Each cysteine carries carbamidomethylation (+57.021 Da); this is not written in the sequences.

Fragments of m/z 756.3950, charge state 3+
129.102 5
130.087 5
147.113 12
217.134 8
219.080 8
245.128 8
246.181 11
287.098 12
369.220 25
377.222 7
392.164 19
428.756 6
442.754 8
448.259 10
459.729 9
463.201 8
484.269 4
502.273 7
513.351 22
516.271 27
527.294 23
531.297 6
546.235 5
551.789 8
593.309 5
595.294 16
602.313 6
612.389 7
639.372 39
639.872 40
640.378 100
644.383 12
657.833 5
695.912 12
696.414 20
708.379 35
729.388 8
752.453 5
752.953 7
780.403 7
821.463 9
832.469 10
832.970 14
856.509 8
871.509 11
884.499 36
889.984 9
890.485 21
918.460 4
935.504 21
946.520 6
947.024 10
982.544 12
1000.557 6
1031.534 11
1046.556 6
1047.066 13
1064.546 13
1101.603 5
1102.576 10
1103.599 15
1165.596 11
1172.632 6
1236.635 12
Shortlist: {"IRQELPFM[Oxidation]ATENIIM[Oxidation]AMVK": 0.98}
Modifications: oxidation on M8 and oxidation on M15; Elemental formula: C99H167N25O29S3; Theoretical neutral mass: 2266.1524 Da; Mass error: +4.8 ppm; Cleavages seen: 15 of 18; Protein: Adenylosuccinate lyase (ADSL, P30566); Organism: Homo sapiens; Neutral mass: 2266.163 Da; Residues the ladder does not order: I1-E4
Annotation: 129.102 (y1-H2O), 130.087 (y1-NH3), 147.113 (y1), 217.134 (PF-CO internal), 219.080 (M[Oxidation]A internal), 245.128 (PF internal), 246.181 (y2), 369.220 (b6^2), 377.222 (y3), 392.164 (PFM[Oxidation] internal), 442.754 (b7^2), 448.259 (y4), 463.201 (PFM[Oxidation]A internal), 516.271 (b8^2), 527.294 (b4), 531.297 (y5-CH4SO), 551.789 (b9^2), 593.309 (b10-H2O^2), 595.294 (y5), 602.313 (b10^2), 640.378 (b5), 644.383 (y6-CH4SO), 657.833 (b11-H2O^2), 708.379 (y6), 780.403 (b13^2), 821.463 (y7), 856.509 (a7), 871.509 (y8-CH4SO), 884.499 (b7), 935.504 (y8), 1000.557 (y9-CH4SO), 1031.534 (b8), 1064.546 (y9), 1101.603 (y10-CH4SO), 1102.576 (b9), 1165.596 (y10), 1172.632 (y11-CH4SO), 1236.635 (y11)

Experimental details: The material is from Homo sapiens. The digest was prepared with trypsin. Mass spectrometer Q Exactive, fragmentation HCD.